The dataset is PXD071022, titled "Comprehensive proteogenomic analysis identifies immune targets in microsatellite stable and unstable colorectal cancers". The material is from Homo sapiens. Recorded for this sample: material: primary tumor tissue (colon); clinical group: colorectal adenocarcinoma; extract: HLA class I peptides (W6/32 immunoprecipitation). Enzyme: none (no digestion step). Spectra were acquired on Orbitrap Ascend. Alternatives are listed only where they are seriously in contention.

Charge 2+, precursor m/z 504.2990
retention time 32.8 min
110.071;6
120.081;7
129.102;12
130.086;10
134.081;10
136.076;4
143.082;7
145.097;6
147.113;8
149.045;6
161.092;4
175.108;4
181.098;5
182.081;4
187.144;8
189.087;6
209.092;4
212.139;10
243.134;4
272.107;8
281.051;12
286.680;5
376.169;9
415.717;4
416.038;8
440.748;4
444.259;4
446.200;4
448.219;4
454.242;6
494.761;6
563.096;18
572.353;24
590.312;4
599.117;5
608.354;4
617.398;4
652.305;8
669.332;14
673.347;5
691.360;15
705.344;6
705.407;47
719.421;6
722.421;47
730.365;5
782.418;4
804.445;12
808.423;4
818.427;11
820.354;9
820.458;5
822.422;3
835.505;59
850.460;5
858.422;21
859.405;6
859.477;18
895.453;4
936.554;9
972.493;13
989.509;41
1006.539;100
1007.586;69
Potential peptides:
1. ATIGQYVKK: 0.98
Mods: none | Formula: C46H78N12O13 | Calculated mass: 1006.5811 Da | Precursor error: +2.3 ppm | Explained intensity: 28% | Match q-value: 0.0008 | Protein match: KN motif and ankyrin repeat domain-containing protein 4 (KANK4, Q5T7N3) | Protein positions: 558-566 | Protein's organism: Homo sapiens | Measured neutral mass: 1006.583 Da | Residues the ladder does not order: G4-K8
Interpreted peaks:
110.071;6 (none)
120.081;7 (none)
129.102;12 (y(1)-H2O)
130.086;10 (y(1)-NH3)
134.081;10 (none)
136.076;4 (Y immonium)
143.082;7 (none)
145.097;6 (a(2))
147.113;8 (y(1))
149.045;6 (none)
161.092;4 (none)
175.108;4 (none)
181.098;5 (none)
182.081;4 (none)
187.144;8 (none)
189.087;6 (none)
209.092;4 (none)
212.139;10 (none)
243.134;4 (none)
272.107;8 (none)
281.051;12 (none)
286.680;5 (none)
376.169;9 (none)
415.717;4 (none)
416.038;8 (none)
440.748;4 (none)
444.259;4 (none)
446.200;4 (none)
448.219;4 (none)
454.242;6 (none)
494.761;6 (none)
563.096;18 (none)
572.353;24 (none)
590.312;4 (none)
599.117;5 (none)
608.354;4 (none)
617.398;4 (none)
652.305;8 (none)
669.332;14 (none)
673.347;5 (none)
691.360;15 (none)
705.344;6 (none)
705.407;47 (none)
719.421;6 (none)
722.421;47 (y(6))
730.365;5 (none)
782.418;4 (none)
804.445;12 (none)
808.423;4 (none)
818.427;11 (none)
820.354;9 (none)
820.458;5 (none)
822.422;3 (none)
835.505;59 (y(7))
850.460;5 (none)
858.422;21 (none)
859.405;6 (none)
859.477;18 (none)
895.453;4 (none)
936.554;9 (y(8))
972.493;13 (none)
989.509;41 (none)
1006.539;100 (none)
1007.586;69 (prec)